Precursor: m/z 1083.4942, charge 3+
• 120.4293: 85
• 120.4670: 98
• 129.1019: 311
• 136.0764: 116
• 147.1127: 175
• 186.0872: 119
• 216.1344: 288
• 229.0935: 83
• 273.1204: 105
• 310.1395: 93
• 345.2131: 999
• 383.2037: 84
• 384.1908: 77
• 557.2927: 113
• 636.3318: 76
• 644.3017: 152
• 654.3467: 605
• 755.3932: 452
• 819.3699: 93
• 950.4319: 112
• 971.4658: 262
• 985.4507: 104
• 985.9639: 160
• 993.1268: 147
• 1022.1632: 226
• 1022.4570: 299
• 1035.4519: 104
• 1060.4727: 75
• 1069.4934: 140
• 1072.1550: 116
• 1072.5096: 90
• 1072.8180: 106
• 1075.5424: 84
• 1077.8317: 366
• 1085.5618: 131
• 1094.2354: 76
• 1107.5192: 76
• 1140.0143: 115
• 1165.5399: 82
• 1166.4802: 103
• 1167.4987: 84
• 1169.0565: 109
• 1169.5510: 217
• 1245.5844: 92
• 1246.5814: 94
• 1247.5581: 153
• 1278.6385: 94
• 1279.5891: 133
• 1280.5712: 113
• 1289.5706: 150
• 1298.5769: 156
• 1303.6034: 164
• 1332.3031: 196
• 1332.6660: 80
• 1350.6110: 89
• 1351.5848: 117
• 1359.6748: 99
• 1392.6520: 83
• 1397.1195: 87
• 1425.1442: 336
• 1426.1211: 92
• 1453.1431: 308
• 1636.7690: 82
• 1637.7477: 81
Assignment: ANSKGGEFEDMIAYVDENGHLTDTPPDPTK (0.99)
Elemental formula: C139H210N36O52S
Calculated monoisotopic mass: 3247.4616 Da
Error: -0.2 ppm
Explained intensity: 53%
Bond coverage: 16 of 29
Observed mass: 3247.461 Da
Residues the ladder does not order: A1-N2, K4-E7, F8-D10, Y14-V15, D16-E17, G19-L21, T22-D23, P26-D27, P28-T29
Fragment ions: 129.1019 = y1-H2O | 136.0764 = Y immonium | 147.1127 = y1 | 186.0872 = b2 | 216.1344 = internal-SK | 273.1204 = b3 | 310.1395 = internal-PPD | 345.2131 = y3 | 383.2037 = b4-H2O | 384.1908 = b4-NH3 | 557.2927 = y5 | 636.3318 = y6-H2O | 644.3017 = b7 | 654.3467 = y6 | 755.3932 = y7 | 971.4658 = y9 | 985.4507 = y18++ | 1035.4519 = b10 | 1077.8317 = precursor-NH3+++ | 1107.5192 = y20++ | 1166.4802 = b11 | 1247.5581 = b23++ | 1278.6385 = y12 | 1289.5706 = b24-NH3++ | 1350.6110 = b13 | 1392.6520 = y13 | 1636.7690 = y15

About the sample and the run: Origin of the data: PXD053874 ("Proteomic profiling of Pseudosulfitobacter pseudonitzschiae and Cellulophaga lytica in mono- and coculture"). Organisms in this study: Cellulophaga lytica and Pseudosulfitobacter pseudonitzschiae. The sample: material: cells from agar colonies; medium: RMAR agar (1.2% agar). Digestion was done with trypsin. Spectra were recorded on Orbitrap Exploris 480 using HCD fragmentation.